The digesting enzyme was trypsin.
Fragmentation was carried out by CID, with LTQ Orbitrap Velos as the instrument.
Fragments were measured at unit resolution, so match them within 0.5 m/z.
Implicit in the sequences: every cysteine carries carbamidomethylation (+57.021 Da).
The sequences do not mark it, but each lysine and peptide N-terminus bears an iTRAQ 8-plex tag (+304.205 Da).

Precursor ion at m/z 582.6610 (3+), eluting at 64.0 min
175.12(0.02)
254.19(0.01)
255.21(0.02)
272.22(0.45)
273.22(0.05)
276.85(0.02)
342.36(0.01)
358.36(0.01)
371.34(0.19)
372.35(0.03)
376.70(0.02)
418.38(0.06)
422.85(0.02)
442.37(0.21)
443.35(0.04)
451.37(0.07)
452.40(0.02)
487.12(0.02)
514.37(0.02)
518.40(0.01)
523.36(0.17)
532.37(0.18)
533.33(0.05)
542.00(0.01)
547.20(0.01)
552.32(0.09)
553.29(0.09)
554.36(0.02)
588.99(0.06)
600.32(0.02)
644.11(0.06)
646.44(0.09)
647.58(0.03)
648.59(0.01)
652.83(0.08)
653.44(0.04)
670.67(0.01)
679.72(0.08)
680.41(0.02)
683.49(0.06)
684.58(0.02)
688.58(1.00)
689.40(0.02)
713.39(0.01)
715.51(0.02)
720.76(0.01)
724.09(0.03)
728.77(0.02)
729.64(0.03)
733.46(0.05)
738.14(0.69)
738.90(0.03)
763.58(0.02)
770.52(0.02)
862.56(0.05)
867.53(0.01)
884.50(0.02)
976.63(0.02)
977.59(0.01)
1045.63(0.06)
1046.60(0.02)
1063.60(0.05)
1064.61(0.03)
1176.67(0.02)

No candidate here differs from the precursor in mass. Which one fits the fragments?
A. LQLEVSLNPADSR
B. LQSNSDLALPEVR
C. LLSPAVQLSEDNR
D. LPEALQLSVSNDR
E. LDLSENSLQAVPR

Result: E, LDLSENSLQAVPR.

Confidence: firm
Explained peaks:
y(1): 175.12
y(2)-NH3: 255.21
y(2): 272.22
y(3): 371.34
y(3) isotope: 372.35
b(1): 418.38
y(4): 442.37
y(4) isotope: 443.35
b(7)-H2O(2+): 523.36
b(7)(2+): 532.37
y(5)-H2O: 552.32
y(5)-NH3: 553.29
y(5)-NH3 isotope: 554.36
b(8)(2+): 588.99
b(3): 646.44
b(3) isotope: 647.58
b(9)(2+): 652.83
y(6): 683.49
y(6) isotope: 684.58
b(10)(2+): 688.58
b(4)-H2O: 715.51
b(4): 733.46
b(11)(2+): 738.14
y(7): 770.52
b(5): 862.56
y(8): 884.50
b(6): 976.63
b(6) isotope: 977.59
b(7)-H2O: 1045.63
b(7): 1063.60
b(7) isotope: 1064.61
b(8): 1176.67